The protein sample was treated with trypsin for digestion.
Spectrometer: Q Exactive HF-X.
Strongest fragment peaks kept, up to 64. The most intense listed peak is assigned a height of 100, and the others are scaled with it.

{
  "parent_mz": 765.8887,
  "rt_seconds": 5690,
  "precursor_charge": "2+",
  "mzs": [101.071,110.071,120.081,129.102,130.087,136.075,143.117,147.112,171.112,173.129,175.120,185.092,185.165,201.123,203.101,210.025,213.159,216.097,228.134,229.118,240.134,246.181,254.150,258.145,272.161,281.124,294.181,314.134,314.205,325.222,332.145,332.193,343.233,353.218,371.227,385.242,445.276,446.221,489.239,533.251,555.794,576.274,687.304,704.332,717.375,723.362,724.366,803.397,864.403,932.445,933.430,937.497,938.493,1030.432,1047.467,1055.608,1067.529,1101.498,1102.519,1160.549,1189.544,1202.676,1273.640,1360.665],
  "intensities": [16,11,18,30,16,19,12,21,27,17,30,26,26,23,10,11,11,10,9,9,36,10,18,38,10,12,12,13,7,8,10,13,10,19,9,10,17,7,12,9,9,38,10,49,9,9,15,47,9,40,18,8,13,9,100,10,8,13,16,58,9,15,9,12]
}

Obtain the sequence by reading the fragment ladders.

The precursor has m/z 765.8887 and charge 2+, which gives a neutral mass of 1529.763 Da.

y series, C-terminal residue first, counted from water plus a proton (19.018):
y1 175.120: +156.102 = R
y? 489.239: +314.119 = tentatively Q + W, order unknown
y? 576.274: +87.035 = S
y? 704.332: +128.058 = Q
y? 803.397: +99.065 = V
y? 932.445: +129.048 = E
y? 1047.467: +115.022 = D
y? 1160.549: +113.082 = L/I
y? 1273.640: +113.091 = L/I
y? 1360.665: +87.025 = S
From the last y ion up to MH+: 170.11 = tentatively A + V, or G + L/I, order unknown

b series, read from the N-terminus, starting from a proton (1.007):
b2 171.112: +170.105 = tentatively A + V, or G + L/I, order unknown
b3 258.145: +87.033 = S
b4 371.227: +113.082 = L/I

Reading, N- to C-terminus: (170.105 Da)SLLDEVQS(314.119 Da)R (unresolved stretches are given as masses). I and L are not distinguished.

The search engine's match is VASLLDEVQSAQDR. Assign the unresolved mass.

Gap 170.105 -> VA (170.106)
Gap 314.119 -> AQD (314.123)
The whole peptide comes to 1529.769 Da, against 1529.763 measured.

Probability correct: 0.99
Assigned peaks: 101.071 immonium Q | 143.117 a2 | 171.112 b2 | 173.129 internal SL-CO | 175.120 y1 | 201.123 internal SL | 216.097 internal QS | 228.134 internal VQ | 229.118 internal LD | 240.134 b3-H2O | 254.150 internal ASL-H2O | 258.145 b3 | 272.161 internal ASL | 314.205 internal SLL | 343.233 a4 | 353.218 b4-H2O | 371.227 b4 | 385.242 internal ASLL | 489.239 y4 | 576.274 y5 | 687.304 y6-NH3 | 704.332 y6 | 803.397 y7 | 932.445 y8 | 937.497 b9-H2O | 1030.432 y9-NH3 | 1047.467 y9 | 1160.549 y10 | 1273.640 y11 | 1360.665 y12
Probable co-eluting peptide: TTEMETIYDLGQK [z=2] - 147.112 y1 | 203.101 b2 | 332.145 b3 | 332.193 y3 | 445.276 y4 | 723.362 y6